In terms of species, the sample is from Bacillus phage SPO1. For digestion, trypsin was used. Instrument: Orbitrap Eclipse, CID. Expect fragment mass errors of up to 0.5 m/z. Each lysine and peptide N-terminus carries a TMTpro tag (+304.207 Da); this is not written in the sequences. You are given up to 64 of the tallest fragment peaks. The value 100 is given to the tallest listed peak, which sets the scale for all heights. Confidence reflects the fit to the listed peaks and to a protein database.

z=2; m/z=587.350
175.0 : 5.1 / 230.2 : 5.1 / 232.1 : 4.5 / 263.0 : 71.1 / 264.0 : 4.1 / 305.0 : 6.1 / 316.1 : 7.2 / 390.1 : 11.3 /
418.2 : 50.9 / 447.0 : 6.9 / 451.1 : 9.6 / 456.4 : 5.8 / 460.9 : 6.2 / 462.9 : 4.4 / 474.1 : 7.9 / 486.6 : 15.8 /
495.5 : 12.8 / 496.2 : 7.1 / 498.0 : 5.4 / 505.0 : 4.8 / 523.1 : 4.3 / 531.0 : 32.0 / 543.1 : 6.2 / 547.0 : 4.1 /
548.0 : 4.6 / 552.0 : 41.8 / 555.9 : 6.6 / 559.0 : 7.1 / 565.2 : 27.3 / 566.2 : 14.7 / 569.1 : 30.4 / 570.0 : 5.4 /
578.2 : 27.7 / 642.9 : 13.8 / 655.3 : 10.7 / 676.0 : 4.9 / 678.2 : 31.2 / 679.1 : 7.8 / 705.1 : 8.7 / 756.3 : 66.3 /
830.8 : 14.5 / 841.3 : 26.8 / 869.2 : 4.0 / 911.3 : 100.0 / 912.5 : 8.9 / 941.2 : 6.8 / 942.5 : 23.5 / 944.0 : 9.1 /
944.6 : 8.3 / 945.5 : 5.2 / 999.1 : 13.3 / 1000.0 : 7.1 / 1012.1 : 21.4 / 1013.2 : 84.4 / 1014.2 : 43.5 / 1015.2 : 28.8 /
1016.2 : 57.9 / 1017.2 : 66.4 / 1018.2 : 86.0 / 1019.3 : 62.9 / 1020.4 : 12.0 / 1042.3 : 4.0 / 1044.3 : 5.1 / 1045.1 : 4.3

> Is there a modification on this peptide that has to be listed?
None to report.

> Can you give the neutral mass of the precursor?
Result 1172.685 Da; calc: (m/z − 1.00728) × 2.

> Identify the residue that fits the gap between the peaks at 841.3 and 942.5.
The residue matching the gap of 101.2 is threonine (T), residue mass 101.0.

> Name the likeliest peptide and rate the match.
ILFYTGR
Conf.: 99%
Other candidates: none

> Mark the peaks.
175.0 → y1
390.1 → a1
418.2 → b1
496.2 → y4
531.0 → b2
578.2 → parent-H2O 2+
642.9 → y5
678.2 → b3
679.1 → b3 iso1
756.3 → y6
841.3 → b4
942.5 → b5
999.1 → b6
1000.0 → b6 iso1

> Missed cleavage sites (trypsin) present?
Missed cleavages: none.

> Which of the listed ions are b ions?
b1, b2, b3, b4, b5 and b6.

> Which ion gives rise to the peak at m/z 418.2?
The peak at m/z 418.2 is assigned to b1, which represents the first residue (I), charge 1+.

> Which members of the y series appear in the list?
y1, y4, y5 and y6.